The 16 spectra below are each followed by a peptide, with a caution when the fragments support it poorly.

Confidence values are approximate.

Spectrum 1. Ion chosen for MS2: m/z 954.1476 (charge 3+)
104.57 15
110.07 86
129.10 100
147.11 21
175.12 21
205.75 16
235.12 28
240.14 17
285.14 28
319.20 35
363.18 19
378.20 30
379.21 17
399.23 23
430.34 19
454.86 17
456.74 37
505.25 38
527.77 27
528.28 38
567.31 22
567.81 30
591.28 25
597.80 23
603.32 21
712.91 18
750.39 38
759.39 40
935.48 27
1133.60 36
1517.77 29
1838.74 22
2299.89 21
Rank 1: AAPHGAIHLADASEPATDGPTKFHFTAK with an M+2 precursor
Assignment confidence: strong, 90%
Modified residues: none
Elemental formula: C128H192N36O39
Intensity explained: 72%
Bond coverage: 10 of 27
Residues whose order the peaks leave open: A1-P3, H4-A6, I7-H8, L9-D11, A12-E14, P15-D18, G19-K22, H24-F25, T26-A27
Assignments:
immonium H: 110.07
y1-H2O: 129.10
y1: 147.11
PH internal: 235.12
b3: 240.14
FH internal: 285.14
y3: 319.20
APHG internal: 363.18
b8 2+: 378.20
b6: 505.25
b11 2+: 527.77
b11 2+ M+1: 528.28
y10 2+: 567.31
y10 2+ M+1: 567.81
b13-H2O 2+: 597.80
y5: 603.32
y6: 750.39
y14 2+: 759.39
y10: 1133.60
y14: 1517.77

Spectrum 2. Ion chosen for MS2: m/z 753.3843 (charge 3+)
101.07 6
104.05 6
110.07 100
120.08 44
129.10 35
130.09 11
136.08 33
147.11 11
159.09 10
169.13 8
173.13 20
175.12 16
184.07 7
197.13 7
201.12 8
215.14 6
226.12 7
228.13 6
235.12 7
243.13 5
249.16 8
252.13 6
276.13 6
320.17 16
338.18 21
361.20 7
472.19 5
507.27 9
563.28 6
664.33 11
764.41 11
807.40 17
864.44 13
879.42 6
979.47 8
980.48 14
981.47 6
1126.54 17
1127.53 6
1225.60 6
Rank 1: YEKPASALAAFQTDGTVFQGR with an M+1 precursor
Assignment confidence: moderate, 80%
Assignments:
immonium Q: 101.07
immonium F: 120.08
immonium Y: 136.08
y1: 175.12
y4: 507.27
y7: 764.41
y9: 980.48

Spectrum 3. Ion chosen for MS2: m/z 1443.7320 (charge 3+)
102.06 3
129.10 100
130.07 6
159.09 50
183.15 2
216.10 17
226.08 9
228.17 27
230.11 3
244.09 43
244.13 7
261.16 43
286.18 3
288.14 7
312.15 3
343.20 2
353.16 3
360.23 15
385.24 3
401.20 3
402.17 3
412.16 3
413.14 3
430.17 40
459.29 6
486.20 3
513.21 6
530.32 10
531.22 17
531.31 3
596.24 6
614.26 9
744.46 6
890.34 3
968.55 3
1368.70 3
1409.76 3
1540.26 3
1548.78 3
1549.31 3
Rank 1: NEWTTQEEDVPYLRPLIDQIEAEAAEKDALDTLAVVKN with an M+2 precursor
Assignment confidence: weak, 55%
Assignments:
immonium E: 102.06
immonium W: 159.09
a2: 216.10
b2-H2O: 226.08
VK internal: 228.17
TQ internal: 230.11
b2: 244.09
y2-NH3: 244.13
y2: 261.16
TLA internal: 286.18
WT internal: 288.14
DVP internal: 312.15
y3-NH3: 343.20
y3: 360.23
TLAV internal: 385.24
ALDT internal: 401.20
b3-NH3: 413.14
b3: 430.17
y4: 459.29
b4-H2O: 513.21
b4: 531.22
b5-H2O: 614.26
y7: 744.46
y26-NH3 2+: 1409.76

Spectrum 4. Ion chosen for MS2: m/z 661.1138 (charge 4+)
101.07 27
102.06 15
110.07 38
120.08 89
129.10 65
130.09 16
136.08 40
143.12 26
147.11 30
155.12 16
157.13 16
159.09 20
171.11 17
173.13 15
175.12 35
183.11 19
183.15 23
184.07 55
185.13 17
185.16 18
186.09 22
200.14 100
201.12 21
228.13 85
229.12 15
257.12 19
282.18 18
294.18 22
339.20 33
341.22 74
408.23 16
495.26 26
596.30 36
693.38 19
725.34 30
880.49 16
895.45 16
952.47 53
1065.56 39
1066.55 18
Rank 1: NLLPLQSGIGNIANAVIGGLETSNFK with an M+1 precursor
Assignment confidence: moderate, 70%
Runners-up: NLLPLQSGIGNIAN[Deamidated]AVIGGLETSNFK - very weak, 10%; NLLPLQSGIGN[Deamidated]IANAVIGGLETSNFK - very weak, 10%
Assignments for the first candidate:
immonium Q: 101.07
immonium E: 102.06
immonium F: 120.08
y1-H2O: 129.10
y1-NH3: 130.09
GI-CO internal: 143.12
y1: 147.11
IA-CO internal: 157.13
GI internal: 171.11
IA internal: 185.13
AN internal: 186.09
a2: 200.14
b2: 228.13
ANA internal: 257.12
y2: 294.18
PLQ internal: 339.20
b3: 341.22
y3: 408.23
y4: 495.26
y5: 596.30
y6: 725.34
y8: 895.45
y9: 952.47
y10: 1065.56

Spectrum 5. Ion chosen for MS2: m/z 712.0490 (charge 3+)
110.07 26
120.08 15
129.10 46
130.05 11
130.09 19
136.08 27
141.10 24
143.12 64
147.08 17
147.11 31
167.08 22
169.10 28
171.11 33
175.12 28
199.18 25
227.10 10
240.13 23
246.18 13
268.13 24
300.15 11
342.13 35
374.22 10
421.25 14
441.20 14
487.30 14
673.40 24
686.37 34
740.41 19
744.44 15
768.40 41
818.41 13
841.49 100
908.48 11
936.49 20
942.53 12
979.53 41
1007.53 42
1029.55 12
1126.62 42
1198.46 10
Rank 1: LREGPGSAPAAPSTPASVIAQR with an M+1 precursor
Assignment confidence: very strong, 99%
Modified residues: none
Elemental formula: C91H153N29O30
Intensity explained: 44%
Bond coverage: 10 of 21
Residues whose order the peaks leave open: L1-A8, P9-A10, P12-S13, S17-V18, A20-Q21
Assignments:
y1: 175.12
APA internal: 240.13
y3: 374.22
y8 2+: 421.25
y4: 487.30
y6: 673.40
a8: 740.41
y7: 744.44
b8: 768.40
y8: 841.49
b10: 936.49
y9: 942.53
a11: 979.53
b11: 1007.53
y11: 1126.62

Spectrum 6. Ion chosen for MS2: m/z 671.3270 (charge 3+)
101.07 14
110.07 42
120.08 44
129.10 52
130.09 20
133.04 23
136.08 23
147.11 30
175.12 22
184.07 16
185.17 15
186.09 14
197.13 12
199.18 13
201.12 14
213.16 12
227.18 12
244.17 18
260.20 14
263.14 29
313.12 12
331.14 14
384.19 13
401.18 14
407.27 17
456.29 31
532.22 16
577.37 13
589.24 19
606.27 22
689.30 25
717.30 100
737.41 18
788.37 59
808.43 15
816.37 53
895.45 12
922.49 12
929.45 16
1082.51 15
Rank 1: RDEMGQVLC[Carbamidomethyl]NAC[Carbamidomethyl]GLFLK with an M+1 precursor
Assignment confidence: very strong, 99%
Modified residues: carbamidomethylation on C9 and carbamidomethylation on C12
Elemental formula: C84H139N25O26S3
Intensity explained: 69%
Bond coverage: 13 of 16
Residues whose order the peaks leave open: R1-E3, G13-L14
Assignments:
immonium Q: 101.07
immonium F: 120.08
y1-H2O: 129.10
y1-NH3: 130.09
immonium C(cam): 133.04
y1: 147.11
VL-CO internal: 185.17
GQ internal: 186.09
VL internal: 213.16
y2: 260.20
C[Carbamidomethyl]GL internal: 331.14
b3: 401.18
y3: 407.27
b4: 532.22
y5: 577.37
b5: 589.24
a6: 689.30
b6: 717.30
y6: 737.41
a7: 788.37
y7: 808.43
b7: 816.37
y8: 922.49
b8: 929.45
y9: 1082.51

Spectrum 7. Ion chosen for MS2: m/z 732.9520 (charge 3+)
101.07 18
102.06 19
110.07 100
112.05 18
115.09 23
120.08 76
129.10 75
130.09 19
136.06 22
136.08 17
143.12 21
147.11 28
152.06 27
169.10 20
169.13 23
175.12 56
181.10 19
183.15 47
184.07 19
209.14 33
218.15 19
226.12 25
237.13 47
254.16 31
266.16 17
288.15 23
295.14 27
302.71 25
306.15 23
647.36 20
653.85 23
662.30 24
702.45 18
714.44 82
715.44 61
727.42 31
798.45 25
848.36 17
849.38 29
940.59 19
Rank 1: KHHAESSSSS[Phospho]DDGEAEDEAK with an M+1 precursor
Assignment confidence: very weak, 20%
Runners-up: KHHAES[Phospho]SSSSDDGEAEDEAK with an M+1 precursor - very weak, 20%; KHHAESS[Phospho]SSSDDGEAEDEAK with an M+1 precursor - very weak, 15%; KHHAESSSS[Phospho]SDDGEAEDEAK with an M+1 precursor - very weak, 15%
Assignments for the first candidate:
immonium E: 102.06
immonium H: 110.07
y1-H2O: 129.10
y1-NH3: 130.09
y1: 147.11
y2: 218.15
b2: 266.16
y6: 662.30
y8: 848.36

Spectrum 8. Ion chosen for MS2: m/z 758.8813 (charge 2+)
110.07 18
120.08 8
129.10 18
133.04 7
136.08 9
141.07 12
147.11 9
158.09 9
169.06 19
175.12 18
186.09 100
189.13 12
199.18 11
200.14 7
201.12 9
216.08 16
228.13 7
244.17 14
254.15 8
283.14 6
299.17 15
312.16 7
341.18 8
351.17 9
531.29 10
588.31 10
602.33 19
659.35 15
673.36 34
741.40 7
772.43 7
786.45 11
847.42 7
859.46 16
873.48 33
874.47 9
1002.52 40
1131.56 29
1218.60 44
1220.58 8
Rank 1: ANLSEESLAANVE[Methyl]R
Assignment confidence: strong, 85%
Modified residues: methylation on E13
Elemental formula: C62H105N19O25
Intensity explained: 62%
Bond coverage: 10 of 13
Residues whose order the peaks leave open: A1-N2, N11-E13
Assignments:
a2: 158.09
b2-NH3: 169.06
y1: 175.12
b2: 186.09
NL-CO internal: 200.14
LS internal: 201.12
NL internal: 228.13
b3: 299.17
y4: 531.29
y5: 602.33
y6: 673.36
y7: 786.45
y8: 873.48
y9: 1002.52
y10: 1131.56
y11: 1218.60

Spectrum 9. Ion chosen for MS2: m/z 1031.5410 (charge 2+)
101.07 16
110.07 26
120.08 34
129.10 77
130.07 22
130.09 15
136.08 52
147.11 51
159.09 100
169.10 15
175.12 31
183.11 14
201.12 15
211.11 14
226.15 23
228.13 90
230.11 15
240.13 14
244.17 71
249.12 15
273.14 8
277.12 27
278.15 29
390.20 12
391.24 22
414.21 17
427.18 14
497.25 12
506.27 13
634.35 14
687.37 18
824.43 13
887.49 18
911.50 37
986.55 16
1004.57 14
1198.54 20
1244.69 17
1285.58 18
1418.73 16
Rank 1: LNWTQAEVDEKLKDIMK with an M+1 precursor
Assignment confidence: very strong, 99%
Modified residues: none
Elemental formula: C91H149N23O29S
Intensity explained: 50%
Bond coverage: 9 of 16
Residues whose order the peaks leave open: L1-N2, T4-Q5, A6-D9, E10-L12
Assignments:
immonium Q: 101.07
y1-H2O: 129.10
y1-NH3: 130.09
y1: 147.11
immonium W: 159.09
b2-NH3: 211.11
b2: 228.13
TQ internal: 230.11
y2: 278.15
y3: 391.24
b3: 414.21
b4-H2O: 497.25
y4: 506.27
y5: 634.35
y14 2+: 824.43
y8: 1004.57
y12: 1418.73

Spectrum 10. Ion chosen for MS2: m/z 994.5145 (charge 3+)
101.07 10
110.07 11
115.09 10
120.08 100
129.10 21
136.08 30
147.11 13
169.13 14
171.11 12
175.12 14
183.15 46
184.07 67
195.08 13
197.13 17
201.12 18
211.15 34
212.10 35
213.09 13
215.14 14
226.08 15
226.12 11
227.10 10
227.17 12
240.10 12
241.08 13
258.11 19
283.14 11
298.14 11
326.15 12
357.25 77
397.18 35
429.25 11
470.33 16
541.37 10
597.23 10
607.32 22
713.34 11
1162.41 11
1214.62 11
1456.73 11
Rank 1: NPNAPIPELLDQTFTTVDTELEALPLK with an M+2 precursor
Assignment confidence: weak, 45%
Runners-up: NPNAPIPELLDQ[Deamidated]TFTTVDTELEALPLK with an M+1 precursor - weak, 45%
Assignments for the first candidate:
immonium Q: 101.07
immonium F: 120.08
y1-H2O: 129.10
y1: 147.11
b2-NH3: 195.08
b2: 212.10
PNA internal: 283.14
b3: 326.15
y3: 357.25
b4: 397.18
y4: 470.33
y5: 541.37
b6: 607.32

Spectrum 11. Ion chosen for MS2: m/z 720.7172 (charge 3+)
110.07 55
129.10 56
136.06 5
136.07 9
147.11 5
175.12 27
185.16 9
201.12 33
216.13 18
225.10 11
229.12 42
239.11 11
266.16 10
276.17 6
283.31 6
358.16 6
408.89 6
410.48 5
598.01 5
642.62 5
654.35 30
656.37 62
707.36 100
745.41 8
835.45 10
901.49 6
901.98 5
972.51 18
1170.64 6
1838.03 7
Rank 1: VEEPSKYGVVVHKPNHPSR with an M+1 precursor
Assignment confidence: strong, 90%
Modified residues: none
Elemental formula: C96H151N29O28
Intensity explained: 60%
Bond coverage: 8 of 18
Residues whose order the peaks leave open: V1-E2, P4-K6, Y7-V9, P14-S18
Assignments:
immonium H: 110.07
immonium Y: 136.07
y1: 175.12
a2: 201.12
SK internal: 216.13
b2: 229.12
HK internal: 266.16
b3: 358.16
y6: 707.36
y13 2+: 745.41
y7: 835.45
y16 2+: 901.49
y8: 972.51
y10: 1170.64

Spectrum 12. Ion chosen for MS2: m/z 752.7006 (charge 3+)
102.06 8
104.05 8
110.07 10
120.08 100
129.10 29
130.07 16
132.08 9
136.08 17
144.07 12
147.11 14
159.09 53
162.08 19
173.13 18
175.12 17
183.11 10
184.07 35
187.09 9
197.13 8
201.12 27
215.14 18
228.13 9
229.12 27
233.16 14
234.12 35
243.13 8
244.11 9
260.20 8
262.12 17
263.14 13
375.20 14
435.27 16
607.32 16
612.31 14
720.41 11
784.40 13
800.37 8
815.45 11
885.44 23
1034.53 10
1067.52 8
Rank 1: LDAWGLFNDRPADFSDLFR with an M+1 precursor
Assignment confidence: strong, 90%
Modified residues: none
Elemental formula: C104H147N27O30
Intensity explained: 52%
Bond coverage: 7 of 18
Residues whose order the peaks leave open: L1-D2, A3-W4, G5-D9, P11-D13, F14-D16, L17-F18
Assignments:
immonium F: 120.08
immonium W: 159.09
y1: 175.12
a2: 201.12
b2: 229.12
FN-CO internal: 234.12
WG internal: 244.11
FN internal: 262.12
LFN internal: 375.20
y3: 435.27
y10 2+: 612.31
y6: 784.40
y15 2+: 885.44
y9: 1067.52

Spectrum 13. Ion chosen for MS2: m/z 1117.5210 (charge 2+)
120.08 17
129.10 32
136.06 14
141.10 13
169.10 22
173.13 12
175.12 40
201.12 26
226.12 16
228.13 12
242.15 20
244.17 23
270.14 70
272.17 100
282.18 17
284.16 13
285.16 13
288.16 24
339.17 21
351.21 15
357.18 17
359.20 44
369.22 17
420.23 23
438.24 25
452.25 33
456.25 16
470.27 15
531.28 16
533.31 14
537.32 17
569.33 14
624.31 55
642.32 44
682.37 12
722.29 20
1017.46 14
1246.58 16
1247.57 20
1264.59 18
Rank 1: SSIVSITTVTQTYEPADS[Phospho]PR with an M+2 precursor
Assignment confidence: weak, 45%
Runners-up: SSIVSITTVTQT[Phospho]YEPADSPR with an M+2 precursor - very weak, 35%
Assignments for the first candidate:
y1: 175.12
b3-H2O: 270.14
y2: 272.17
b3: 288.16
b4-H2O: 369.22
b5-H2O: 456.25
b6-H2O: 569.33
y6-H3PO4: 624.31
y6: 722.29
y9-H3PO4: 1017.46
y11-H3PO4: 1246.58
y11-H3PO4 M+1: 1247.57

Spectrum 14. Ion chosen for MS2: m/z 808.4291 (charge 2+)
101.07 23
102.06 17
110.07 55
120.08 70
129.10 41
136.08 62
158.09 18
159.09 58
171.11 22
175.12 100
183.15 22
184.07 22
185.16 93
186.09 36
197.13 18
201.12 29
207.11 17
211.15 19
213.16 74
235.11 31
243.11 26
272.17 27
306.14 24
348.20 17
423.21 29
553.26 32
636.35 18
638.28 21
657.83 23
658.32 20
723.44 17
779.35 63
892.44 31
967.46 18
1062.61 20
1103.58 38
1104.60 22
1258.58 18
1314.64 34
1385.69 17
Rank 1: VIAPWRLPEFC[Carbamidomethyl]AR with an M+1 precursor
Assignment confidence: moderate, 80%
Assignments:
immonium E: 102.06
immonium F: 120.08
y1-NH3: 158.09
immonium W: 159.09
y1: 175.12
LP-CO internal: 183.15
a2: 185.16
LP internal: 211.15
b2: 213.16
y4: 553.26
y10-NH3 2+: 657.83
b6: 723.44
y6: 779.35
y7: 892.44
b9: 1062.61
y10-NH3: 1314.64

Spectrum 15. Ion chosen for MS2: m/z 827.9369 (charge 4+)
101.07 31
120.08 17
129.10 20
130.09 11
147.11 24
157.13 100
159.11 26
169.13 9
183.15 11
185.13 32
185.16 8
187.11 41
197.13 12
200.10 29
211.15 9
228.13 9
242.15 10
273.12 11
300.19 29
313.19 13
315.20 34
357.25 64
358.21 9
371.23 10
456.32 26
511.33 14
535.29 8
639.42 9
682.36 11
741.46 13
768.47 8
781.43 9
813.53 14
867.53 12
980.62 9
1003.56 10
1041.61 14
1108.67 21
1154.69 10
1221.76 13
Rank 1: AISGNFLFNHLEDDQSAQVLGALVEKPVPAK with an M+1 precursor
Assignment confidence: weak, 50%
Runners-up: AISGN[Deamidated]FLFNHLEDDQSAQVLGALVEKPVPAK - very weak, 15%; AISGNFLFN[Deamidated]HLEDDQSAQVLGALVEKPVPAK - very weak, 15%
Assignments for the first candidate:
immonium Q: 101.07
immonium F: 120.08
y1-H2O: 129.10
y1-NH3: 130.09
y1: 147.11
a2: 157.13
b2: 185.13
LGA internal: 242.15
y3: 315.20
y5: 511.33
y6: 639.42
y7: 768.47
y8: 867.53
y9: 980.62
y11: 1108.67
y12: 1221.76

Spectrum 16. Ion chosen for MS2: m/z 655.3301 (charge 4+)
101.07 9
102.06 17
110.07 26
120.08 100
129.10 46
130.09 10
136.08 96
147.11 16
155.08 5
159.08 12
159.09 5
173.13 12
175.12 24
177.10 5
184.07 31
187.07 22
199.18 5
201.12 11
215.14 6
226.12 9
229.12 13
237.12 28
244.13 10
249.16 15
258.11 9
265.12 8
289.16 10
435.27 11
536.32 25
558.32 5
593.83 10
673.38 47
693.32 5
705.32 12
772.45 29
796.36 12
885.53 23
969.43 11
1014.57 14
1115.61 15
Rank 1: TYKDQGFEYLDAATELVHTFLR with an M+1 precursor
Assignment confidence: very strong, 99%
Modified residues: none
Elemental formula: C120H177N29O37
Intensity explained: 74%
Bond coverage: 12 of 21
Residues whose order the peaks leave open: T1-Y2, K3-G6, F7-E8, Y9-A12, F20-L21
Assignments:
immonium Q: 101.07
immonium E: 102.06
immonium H: 110.07
immonium F: 120.08
immonium Y: 136.08
DA-CO internal: 159.08
y1: 175.12
DA internal: 187.07
LD-CO internal: 201.12
LD internal: 229.12
a2: 237.12
KD internal: 244.13
DAA internal: 258.11
b2: 265.12
y3: 435.27
y4: 536.32
y9 2+: 558.32
y10 2+: 593.83
y5: 673.38
b6: 693.32
y6: 772.45
y7: 885.53
b8: 969.43
y8: 1014.57
y9: 1115.61

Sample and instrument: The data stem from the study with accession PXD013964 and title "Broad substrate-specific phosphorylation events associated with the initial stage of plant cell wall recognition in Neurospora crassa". The sample was obtained from Neurospora crassa. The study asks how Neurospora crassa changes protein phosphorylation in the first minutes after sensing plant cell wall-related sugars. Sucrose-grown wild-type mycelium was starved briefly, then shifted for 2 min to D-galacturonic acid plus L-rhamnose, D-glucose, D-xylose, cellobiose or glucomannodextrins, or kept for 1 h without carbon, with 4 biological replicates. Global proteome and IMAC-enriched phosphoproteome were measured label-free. Enzymatic digestion was performed using trypsin. For these measurements the instrument was Q Exactive.